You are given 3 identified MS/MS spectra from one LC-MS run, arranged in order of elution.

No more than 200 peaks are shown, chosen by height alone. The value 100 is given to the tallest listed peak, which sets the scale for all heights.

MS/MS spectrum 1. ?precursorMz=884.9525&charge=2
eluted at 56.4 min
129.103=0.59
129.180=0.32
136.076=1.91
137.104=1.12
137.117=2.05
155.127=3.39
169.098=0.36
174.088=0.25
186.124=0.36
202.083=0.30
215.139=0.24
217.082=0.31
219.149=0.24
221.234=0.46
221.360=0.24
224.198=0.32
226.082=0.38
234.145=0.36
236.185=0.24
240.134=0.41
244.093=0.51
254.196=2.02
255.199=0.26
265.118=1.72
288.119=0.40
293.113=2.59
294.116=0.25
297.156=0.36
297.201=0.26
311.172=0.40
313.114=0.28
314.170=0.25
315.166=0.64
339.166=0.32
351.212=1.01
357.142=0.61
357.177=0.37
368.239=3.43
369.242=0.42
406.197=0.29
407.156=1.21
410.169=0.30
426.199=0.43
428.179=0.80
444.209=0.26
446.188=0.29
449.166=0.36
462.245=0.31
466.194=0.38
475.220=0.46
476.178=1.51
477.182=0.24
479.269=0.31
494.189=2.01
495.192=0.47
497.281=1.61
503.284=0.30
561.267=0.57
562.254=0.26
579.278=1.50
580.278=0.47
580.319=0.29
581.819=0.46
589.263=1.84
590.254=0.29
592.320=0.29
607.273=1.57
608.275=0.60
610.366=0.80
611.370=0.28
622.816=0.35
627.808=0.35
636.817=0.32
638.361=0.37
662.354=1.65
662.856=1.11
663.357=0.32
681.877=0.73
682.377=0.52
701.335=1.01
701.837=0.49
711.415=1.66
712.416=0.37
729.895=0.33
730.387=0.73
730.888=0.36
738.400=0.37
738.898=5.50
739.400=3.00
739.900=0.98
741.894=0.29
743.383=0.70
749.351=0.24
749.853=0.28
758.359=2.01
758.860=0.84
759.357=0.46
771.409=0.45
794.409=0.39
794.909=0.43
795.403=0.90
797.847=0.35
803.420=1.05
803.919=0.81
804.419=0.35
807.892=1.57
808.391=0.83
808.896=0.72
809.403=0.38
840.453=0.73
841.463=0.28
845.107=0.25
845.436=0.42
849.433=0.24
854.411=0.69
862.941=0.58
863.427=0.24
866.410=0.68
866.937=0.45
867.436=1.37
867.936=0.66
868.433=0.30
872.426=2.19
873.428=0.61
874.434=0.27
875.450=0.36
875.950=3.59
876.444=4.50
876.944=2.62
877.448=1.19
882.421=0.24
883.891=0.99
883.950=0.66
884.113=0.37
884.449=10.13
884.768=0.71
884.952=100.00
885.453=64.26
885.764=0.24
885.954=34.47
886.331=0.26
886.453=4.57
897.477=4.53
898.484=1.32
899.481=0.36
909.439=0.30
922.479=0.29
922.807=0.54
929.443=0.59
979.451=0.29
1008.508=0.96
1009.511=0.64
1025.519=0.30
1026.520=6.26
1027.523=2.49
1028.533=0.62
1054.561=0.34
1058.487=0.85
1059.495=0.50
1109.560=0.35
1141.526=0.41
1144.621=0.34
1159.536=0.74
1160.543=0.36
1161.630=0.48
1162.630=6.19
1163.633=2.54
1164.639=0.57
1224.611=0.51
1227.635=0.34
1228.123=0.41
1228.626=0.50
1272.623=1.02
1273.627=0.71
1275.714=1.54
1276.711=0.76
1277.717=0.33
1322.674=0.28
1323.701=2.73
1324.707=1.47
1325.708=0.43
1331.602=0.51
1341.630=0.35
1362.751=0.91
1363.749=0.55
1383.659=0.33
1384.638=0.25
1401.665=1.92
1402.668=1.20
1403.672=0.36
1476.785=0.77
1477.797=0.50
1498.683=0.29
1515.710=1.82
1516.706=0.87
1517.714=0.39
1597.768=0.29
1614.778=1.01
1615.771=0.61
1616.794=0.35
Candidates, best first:
#1 YENSLK[+8.0142]EGETLENVK[+8.0142] (99%)
Chemical formula: C63[13C]12H121N15[15N]4O29
Intensity explained: 87%
Peak annotations: {"136.076": "immonium Y", "137.117": "y1-H2O", "155.127": "y1", "174.088": "NS-CO internal", "202.083": "NS internal", "215.139": "TL internal", "226.082": "EN-H2O internal", "236.185": "y2-H2O", "244.093": "EN internal", "254.196": "y2", "255.199": "y2 isotope", "265.118": "a2", "288.119": "GET internal", "293.113": "b2", "294.116": "b2 isotope", "297.156": "NSL-H2O internal", "315.166": "NSL internal", "339.166": "LEN-H2O internal", "351.212": "y3-NH3", "357.177": "LEN internal", "368.239": "y3", "369.242": "y3 isotope", "407.156": "b3", "444.209": "ENSL internal", "466.194": "a4", "476.178": "b4-H2O", "477.182": "b4-H2O isotope", "479.269": "y4-H2O", "494.189": "b4", "495.192": "b4 isotope", "497.281": "y4", "579.278": "a5", "580.278": "a5 isotope", "581.819": "y10++", "589.263": "b5-H2O", "607.273": "b5", "608.275": "b5 isotope", "610.366": "y5", "611.370": "y5 isotope", "627.808": "b11-H2O++", "636.817": "b11++", "638.361": "y11++", "681.877": "y12++", "682.377": "y12++ isotope", "701.335": "b12++", "701.837": "b12++ isotope", "711.415": "y6", "712.416": "y6 isotope", "729.895": "y13-H2O++", "730.387": "y13-NH3++", "730.888": "y13-NH3++ isotope", "738.898": "y13++", "739.400": "y13++ isotope", "739.900": "y13++ 2nd isotope", "743.383": "b6", "749.351": "b13-H2O++", "749.853": "b13-H2O++ isotope", "758.359": "b13++", "758.860": "b13++ isotope", "759.357": "b13++ 2nd isotope", "794.409": "y14-H2O++", "794.909": "y14-NH3++", "803.420": "y14++", "803.919": "y14++ isotope", "804.419": "y14++ 2nd isotope", "807.892": "b14++", "808.391": "b14++ isotope", "808.896": "b14++ 2nd isotope", "809.403": "b14++ 3rd isotope", "840.453": "y7", "841.463": "y7 isotope", "854.411": "b7-H2O", "872.426": "b7", "873.428": "b7 isotope", "874.434": "b7 2nd isotope", "875.950": "parent-H2O++", "876.444": "parent-NH3++", "876.944": "parent-NH3++ isotope", "877.448": "parent-NH3++ 2nd isotope", "884.952": "parent++", "885.453": "parent++ isotope", "885.954": "parent++ 2nd isotope", "886.453": "parent++ 3rd isotope", "897.477": "y8", "898.484": "y8 isotope", "899.481": "y8 2nd isotope", "929.443": "b8", "1008.508": "y9-H2O", "1009.511": "y9-H2O isotope", "1026.520": "y9", "1027.523": "y9 isotope", "1028.533": "y9 2nd isotope", "1058.487": "b9", "1059.495": "b9 isotope", "1141.526": "b10-H2O", "1144.621": "y10-H2O", "1159.536": "b10", "1160.543": "b10 isotope", "1162.630": "y10", "1163.633": "y10 isotope", "1164.639": "y10 2nd isotope", "1272.623": "b11", "1273.627": "b11 isotope", "1275.714": "y11", "1276.711": "y11 isotope", "1277.717": "y11 2nd isotope", "1362.751": "y12", "1363.749": "y12 isotope", "1383.659": "b12-H2O", "1384.638": "b12-NH3", "1401.665": "b12", "1402.668": "b12 isotope", "1403.672": "b12 2nd isotope", "1476.785": "y13", "1477.797": "y13 isotope", "1498.683": "b13-NH3", "1515.710": "b13", "1516.706": "b13 isotope", "1517.714": "b13 2nd isotope", "1614.778": "b14", "1615.771": "b14 isotope"}

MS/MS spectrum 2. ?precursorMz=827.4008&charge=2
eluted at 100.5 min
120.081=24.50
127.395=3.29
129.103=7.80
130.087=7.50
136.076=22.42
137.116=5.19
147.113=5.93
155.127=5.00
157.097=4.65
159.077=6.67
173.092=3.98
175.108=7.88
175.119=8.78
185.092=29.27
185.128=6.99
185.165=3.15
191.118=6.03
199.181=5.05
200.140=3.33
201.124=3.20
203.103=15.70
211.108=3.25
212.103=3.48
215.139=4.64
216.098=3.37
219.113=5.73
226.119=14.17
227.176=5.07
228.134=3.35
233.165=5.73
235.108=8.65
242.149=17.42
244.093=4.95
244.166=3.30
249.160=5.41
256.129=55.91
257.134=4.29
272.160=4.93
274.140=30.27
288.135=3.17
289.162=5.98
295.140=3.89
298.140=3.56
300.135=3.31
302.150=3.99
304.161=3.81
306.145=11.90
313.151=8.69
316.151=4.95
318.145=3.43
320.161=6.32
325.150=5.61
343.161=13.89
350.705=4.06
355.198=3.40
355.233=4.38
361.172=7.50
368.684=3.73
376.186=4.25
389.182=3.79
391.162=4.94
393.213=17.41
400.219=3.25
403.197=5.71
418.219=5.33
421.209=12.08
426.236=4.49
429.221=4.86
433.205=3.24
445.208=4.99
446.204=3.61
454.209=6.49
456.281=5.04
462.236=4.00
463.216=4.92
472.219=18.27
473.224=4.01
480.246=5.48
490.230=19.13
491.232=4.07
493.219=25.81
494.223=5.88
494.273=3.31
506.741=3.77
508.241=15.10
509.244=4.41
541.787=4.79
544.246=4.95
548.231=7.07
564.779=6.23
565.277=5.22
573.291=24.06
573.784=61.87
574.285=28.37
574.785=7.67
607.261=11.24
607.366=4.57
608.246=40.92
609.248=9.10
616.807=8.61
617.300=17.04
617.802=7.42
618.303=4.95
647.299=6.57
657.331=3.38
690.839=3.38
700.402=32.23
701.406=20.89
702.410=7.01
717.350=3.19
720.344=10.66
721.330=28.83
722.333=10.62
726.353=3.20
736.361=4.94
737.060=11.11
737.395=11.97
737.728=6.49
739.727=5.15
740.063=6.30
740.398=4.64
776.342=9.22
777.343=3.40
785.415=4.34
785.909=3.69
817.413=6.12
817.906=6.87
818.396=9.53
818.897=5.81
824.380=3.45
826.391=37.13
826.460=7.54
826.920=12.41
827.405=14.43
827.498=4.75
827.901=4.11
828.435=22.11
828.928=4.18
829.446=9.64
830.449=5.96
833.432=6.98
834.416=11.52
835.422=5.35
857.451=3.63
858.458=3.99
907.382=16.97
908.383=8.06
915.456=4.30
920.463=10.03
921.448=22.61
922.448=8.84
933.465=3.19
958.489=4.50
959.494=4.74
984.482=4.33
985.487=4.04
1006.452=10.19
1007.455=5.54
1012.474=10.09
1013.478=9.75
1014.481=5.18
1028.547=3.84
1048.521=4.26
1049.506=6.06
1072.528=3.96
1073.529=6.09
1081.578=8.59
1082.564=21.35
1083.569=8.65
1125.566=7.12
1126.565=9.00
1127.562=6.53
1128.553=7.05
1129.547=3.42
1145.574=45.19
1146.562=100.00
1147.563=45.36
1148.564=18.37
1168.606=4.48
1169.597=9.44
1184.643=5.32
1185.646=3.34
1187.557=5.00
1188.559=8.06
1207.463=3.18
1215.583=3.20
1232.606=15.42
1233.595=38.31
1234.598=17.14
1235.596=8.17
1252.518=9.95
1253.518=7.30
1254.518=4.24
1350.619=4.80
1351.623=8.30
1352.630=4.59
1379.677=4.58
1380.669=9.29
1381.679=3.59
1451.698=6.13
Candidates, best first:
#1 TTAFSPQSLLN[+0.9840]GM[+15.9949]NR (98%)
Chemical formula: C69H112N20O25S
Intensity explained: 54%
Peak annotations: {"120.081": "immonium F", "173.092": "TA internal", "175.108": "a2", "175.119": "y1", "185.092": "b2-H2O", "191.118": "AF-CO internal", "199.181": "LL-CO internal", "201.124": "SL internal", "203.103": "b2", "216.098": "QS internal", "219.113": "AF internal", "226.119": "PQ internal", "227.176": "LL internal", "235.108": "FS internal", "256.129": "b3-H2O", "257.134": "b3-H2O isotope", "274.140": "b3", "288.135": "AFS-H2O internal", "289.162": "y2", "295.140": "SPQ-H2O internal", "302.150": "TAF-H2O internal", "306.145": "AFS internal", "313.151": "SPQ internal", "320.161": "TAF internal", "393.213": "a4", "403.197": "b4-H2O", "421.209": "b4", "426.236": "PQSL internal", "429.221": "y4-CH4SO", "480.246": "a5", "490.230": "b5-H2O", "491.232": "b5-H2O isotope", "493.219": "y4", "494.223": "y4 isotope", "508.241": "b5", "509.244": "b5 isotope", "541.787": "y10-CH4SO++", "544.246": "y5-CH4SO", "564.779": "y10-H2O++", "565.277": "y10-H2O++ isotope", "573.784": "y10++", "574.285": "y10++ isotope", "574.785": "y10++ 2nd isotope", "608.246": "y5", "609.248": "y5 isotope", "617.300": "y11++", "617.802": "y11++ isotope", "618.303": "y11++ 2nd isotope", "657.331": "y6-CH4SO", "690.839": "y12++", "717.350": "y13-H2O++", "721.330": "y6", "722.333": "y6 isotope", "726.353": "y13++", "818.396": "parent-H2O++", "818.897": "parent-H2O++ isotope", "827.405": "parent++", "827.901": "parent++ isotope", "834.416": "y7", "835.422": "y7 isotope", "857.451": "y8-CH4SO", "858.458": "y8-CH4SO isotope", "915.456": "b9-H2O", "921.448": "y8", "922.448": "y8 isotope", "933.465": "b9", "1028.547": "b10-H2O", "1049.506": "y9", "1082.564": "y10-CH4SO", "1083.569": "y10-CH4SO isotope", "1128.553": "y10-H2O", "1129.547": "y10-H2O isotope", "1146.562": "y10", "1147.563": "y10 isotope", "1148.564": "y10 2nd isotope", "1169.597": "y11-CH4SO", "1215.583": "y11-H2O", "1233.595": "y11", "1234.598": "y11 isotope", "1235.596": "y11 2nd isotope", "1380.669": "y12", "1381.679": "y12 isotope", "1451.698": "y13"}

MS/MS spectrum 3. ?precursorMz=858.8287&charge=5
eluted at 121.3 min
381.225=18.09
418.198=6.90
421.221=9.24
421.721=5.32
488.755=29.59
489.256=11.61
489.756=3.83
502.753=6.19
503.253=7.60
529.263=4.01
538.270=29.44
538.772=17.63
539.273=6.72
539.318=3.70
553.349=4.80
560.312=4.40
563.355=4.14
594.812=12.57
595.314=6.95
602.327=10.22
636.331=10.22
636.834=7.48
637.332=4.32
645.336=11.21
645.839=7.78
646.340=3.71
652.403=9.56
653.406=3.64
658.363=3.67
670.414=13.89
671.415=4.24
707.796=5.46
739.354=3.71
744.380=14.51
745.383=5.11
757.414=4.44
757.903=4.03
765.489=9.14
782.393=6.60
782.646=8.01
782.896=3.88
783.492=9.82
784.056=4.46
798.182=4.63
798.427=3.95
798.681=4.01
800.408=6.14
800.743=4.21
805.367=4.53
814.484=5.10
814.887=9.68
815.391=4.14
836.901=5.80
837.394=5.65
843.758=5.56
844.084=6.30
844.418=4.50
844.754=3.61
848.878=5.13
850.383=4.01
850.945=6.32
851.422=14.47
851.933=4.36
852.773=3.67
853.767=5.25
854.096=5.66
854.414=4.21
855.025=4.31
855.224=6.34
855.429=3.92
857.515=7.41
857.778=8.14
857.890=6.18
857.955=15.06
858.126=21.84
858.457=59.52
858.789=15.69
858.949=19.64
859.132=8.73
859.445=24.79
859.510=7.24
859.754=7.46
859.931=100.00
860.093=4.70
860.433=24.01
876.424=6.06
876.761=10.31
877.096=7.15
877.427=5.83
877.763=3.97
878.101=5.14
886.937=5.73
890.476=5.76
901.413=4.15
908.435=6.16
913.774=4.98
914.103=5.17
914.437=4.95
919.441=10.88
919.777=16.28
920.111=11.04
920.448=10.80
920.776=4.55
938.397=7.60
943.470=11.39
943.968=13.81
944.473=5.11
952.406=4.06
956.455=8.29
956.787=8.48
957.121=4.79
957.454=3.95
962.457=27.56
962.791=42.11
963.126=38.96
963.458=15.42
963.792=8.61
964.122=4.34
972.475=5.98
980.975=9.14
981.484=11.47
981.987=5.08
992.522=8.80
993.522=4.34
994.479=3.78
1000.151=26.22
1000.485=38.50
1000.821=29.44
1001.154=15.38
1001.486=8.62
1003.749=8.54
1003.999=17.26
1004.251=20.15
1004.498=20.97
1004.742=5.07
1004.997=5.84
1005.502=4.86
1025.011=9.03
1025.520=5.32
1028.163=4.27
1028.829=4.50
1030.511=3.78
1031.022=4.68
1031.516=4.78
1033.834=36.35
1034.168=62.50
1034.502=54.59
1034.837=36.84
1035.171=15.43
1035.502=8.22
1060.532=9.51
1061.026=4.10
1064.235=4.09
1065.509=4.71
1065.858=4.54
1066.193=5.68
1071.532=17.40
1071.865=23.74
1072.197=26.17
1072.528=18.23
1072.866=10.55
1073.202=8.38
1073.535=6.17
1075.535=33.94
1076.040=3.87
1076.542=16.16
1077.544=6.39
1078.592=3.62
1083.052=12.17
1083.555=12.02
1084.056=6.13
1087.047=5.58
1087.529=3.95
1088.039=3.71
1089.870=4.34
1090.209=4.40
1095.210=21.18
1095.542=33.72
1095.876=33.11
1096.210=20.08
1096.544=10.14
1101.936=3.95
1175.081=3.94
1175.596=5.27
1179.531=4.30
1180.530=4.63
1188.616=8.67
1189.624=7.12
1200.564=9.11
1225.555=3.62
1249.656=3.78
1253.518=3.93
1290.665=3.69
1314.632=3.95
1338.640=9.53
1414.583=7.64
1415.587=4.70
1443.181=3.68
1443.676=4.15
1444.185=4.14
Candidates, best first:
#1 FQTRPNPYAITIEEC[+125.0477]GGLDKIEYLQAHENRDIYHK with an M+3 precursor (90%)
Chemical formula: C191H288N52O59S
Intensity explained: 45%
Peak annotations: {"421.221": "b7++", "421.721": "b7++ isotope", "502.753": "b8++", "503.253": "b8++ isotope", "529.263": "b9-H2O++", "538.270": "b9++", "538.772": "b9++ isotope", "539.273": "b9++ 2nd isotope", "594.812": "b10++", "595.314": "b10++ isotope", "636.331": "b11-H2O++", "636.834": "b11-H2O++ isotope", "637.332": "b11-H2O++ 2nd isotope", "645.336": "b11++", "645.839": "b11++ isotope", "646.340": "b11++ 2nd isotope", "744.380": "b6", "745.383": "b6 isotope", "800.408": "y20+++", "800.743": "y20+++ isotope", "876.424": "y21+++", "876.761": "y21+++ isotope", "877.096": "y21+++ 2nd isotope", "877.427": "y21+++ 3rd isotope", "908.435": "y14++", "919.441": "y22+++", "919.777": "y22+++ isotope", "920.111": "y22+++ 2nd isotope", "920.448": "y22+++ 3rd isotope", "962.457": "y23+++", "962.791": "y23+++ isotope", "963.126": "y23+++ 2nd isotope", "963.458": "y23+++ 3rd isotope", "1000.151": "y24+++", "1000.485": "y24+++ isotope", "1000.821": "y24+++ 2nd isotope", "1001.154": "y24+++ 3rd isotope", "1033.834": "y25+++", "1034.168": "y25+++ isotope", "1034.502": "y25+++ 2nd isotope", "1034.837": "y25+++ 3rd isotope", "1071.532": "y26+++", "1071.865": "y26+++ isotope", "1072.197": "y26+++ 2nd isotope", "1072.528": "parent++++", "1075.535": "b9", "1076.542": "b9 isotope", "1077.544": "b9 2nd isotope", "1095.210": "y27+++", "1095.542": "y27+++ isotope", "1095.876": "y27+++ 2nd isotope", "1096.210": "y27+++ 3rd isotope", "1188.616": "b10", "1189.624": "b10 isotope", "1443.181": "y23++", "1443.676": "y23++ isotope", "1444.185": "y23++ 2nd isotope"}

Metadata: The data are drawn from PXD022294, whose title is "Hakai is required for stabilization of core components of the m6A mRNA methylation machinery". Species of origin: Drosophila melanogaster. Experimental condition: strain: S2R+; material: cells; silac mix: Hakai knockdown (heavy) vs lacZ control knockdown (light), forward. Peptides were generated by digestion with trypsin. Peptides were fragmented with HCD and the spectra were recorded on Q Exactive Plus.